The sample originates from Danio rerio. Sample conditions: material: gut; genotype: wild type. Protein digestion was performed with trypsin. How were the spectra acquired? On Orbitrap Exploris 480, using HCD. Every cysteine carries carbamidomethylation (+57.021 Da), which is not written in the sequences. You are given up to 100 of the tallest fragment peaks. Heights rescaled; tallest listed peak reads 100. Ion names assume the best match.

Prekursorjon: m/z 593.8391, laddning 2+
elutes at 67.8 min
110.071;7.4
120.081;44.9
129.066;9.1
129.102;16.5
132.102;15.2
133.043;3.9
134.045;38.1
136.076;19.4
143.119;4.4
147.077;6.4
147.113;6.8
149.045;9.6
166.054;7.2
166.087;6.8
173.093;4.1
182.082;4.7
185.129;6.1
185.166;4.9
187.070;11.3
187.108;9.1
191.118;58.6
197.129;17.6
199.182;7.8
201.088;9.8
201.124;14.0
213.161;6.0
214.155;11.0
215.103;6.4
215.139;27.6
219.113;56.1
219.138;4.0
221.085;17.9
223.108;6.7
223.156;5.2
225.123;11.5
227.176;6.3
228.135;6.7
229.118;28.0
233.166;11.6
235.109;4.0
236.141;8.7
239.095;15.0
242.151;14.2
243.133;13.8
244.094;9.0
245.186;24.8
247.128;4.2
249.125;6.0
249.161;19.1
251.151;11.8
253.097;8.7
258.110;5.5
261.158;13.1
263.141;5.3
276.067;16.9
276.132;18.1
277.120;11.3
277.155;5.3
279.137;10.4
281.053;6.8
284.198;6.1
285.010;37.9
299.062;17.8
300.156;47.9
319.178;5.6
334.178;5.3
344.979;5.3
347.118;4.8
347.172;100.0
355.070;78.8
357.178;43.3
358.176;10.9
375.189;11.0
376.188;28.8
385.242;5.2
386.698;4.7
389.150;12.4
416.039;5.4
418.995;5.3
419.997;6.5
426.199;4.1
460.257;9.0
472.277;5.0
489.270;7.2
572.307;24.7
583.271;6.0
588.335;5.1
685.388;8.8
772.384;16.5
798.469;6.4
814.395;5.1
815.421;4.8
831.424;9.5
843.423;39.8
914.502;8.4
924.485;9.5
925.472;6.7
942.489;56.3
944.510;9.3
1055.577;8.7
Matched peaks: 132.10 y1; 245.19 y2; 472.28 b4; 772.38 b7; 386.70 b7++; 843.42 b8; 942.49 b9; 1055.58 b10; 227.18 y2-H2O; 924.49 b9-H2O; 925.47 b9-NH3; 815.42 a8; 914.50 a9
First choice: KTLEGQDAVII
Probability: 0.75
Precursor neutral mass: 1185.664 Da